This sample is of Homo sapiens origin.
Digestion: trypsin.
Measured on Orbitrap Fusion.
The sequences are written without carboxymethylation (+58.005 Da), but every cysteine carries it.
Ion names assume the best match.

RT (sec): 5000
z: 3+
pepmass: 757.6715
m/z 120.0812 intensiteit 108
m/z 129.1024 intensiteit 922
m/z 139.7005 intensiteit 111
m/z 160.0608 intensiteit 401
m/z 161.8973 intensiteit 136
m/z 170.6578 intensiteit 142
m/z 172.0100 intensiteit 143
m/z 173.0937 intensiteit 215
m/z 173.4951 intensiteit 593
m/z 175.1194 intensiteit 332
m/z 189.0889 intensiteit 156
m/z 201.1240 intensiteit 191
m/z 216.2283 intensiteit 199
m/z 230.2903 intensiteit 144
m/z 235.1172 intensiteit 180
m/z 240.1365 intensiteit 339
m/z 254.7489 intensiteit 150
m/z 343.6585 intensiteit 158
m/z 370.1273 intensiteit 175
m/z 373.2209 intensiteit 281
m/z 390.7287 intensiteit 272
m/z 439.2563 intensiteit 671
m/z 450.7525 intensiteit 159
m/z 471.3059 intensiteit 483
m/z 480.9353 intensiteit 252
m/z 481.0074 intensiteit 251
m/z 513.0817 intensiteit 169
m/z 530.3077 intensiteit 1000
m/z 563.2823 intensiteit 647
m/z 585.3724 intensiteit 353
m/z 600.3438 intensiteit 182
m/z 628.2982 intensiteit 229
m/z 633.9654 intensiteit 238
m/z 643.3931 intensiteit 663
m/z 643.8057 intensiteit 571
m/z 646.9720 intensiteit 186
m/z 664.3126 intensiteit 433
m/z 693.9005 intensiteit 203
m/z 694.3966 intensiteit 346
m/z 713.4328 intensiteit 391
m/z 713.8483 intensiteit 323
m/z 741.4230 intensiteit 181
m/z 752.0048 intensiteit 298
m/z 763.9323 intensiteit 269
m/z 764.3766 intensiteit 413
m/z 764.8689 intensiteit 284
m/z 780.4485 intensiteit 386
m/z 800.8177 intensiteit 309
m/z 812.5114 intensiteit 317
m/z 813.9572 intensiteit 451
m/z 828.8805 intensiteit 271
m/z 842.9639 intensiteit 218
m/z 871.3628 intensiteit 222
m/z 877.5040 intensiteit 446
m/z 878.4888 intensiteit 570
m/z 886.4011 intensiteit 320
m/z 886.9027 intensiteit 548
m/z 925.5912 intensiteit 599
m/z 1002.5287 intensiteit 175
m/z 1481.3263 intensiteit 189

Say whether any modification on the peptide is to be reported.
Yes, the peptide has cyclisation to pyroglutamate on the N-terminus.

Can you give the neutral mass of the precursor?
Mass (neutral) 2269.993 Da, computed as (m/z − 1.00728) × 3.

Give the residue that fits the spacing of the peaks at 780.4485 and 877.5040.
The spacing comes out at 97.0555. That corresponds to proline (P), residue mass 97.0528.

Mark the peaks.
y1 +R (175.1194); y5 (530.3077); y6 +I (643.3931); y7 +H (780.4485); y7++ (390.7287); y8 +P (877.5040); y8++ (439.2563); y10++ +CS (563.2823); y12++ +SD (664.3126); y13++ +V (713.8483); y14++ +T (764.3766); y15++ +E (828.8805); y16++ +D (886.4011); b15++ (871.3628); precursor-NH3+++ (752.0048); y16++ isotope (886.9027)

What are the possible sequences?
(pyro)-QMEKDETVSDCSPHIANIGR
Confidence in the match: near certain

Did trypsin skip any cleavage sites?
No cut occurred after K4, so the count is 1.

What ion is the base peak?
Identity of m/z 530.3077: y5 - the last 5 residues (ANIGR), charge 1+.

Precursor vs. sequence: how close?
The expected m/z is 757.6721, making the error -0.7 ppm.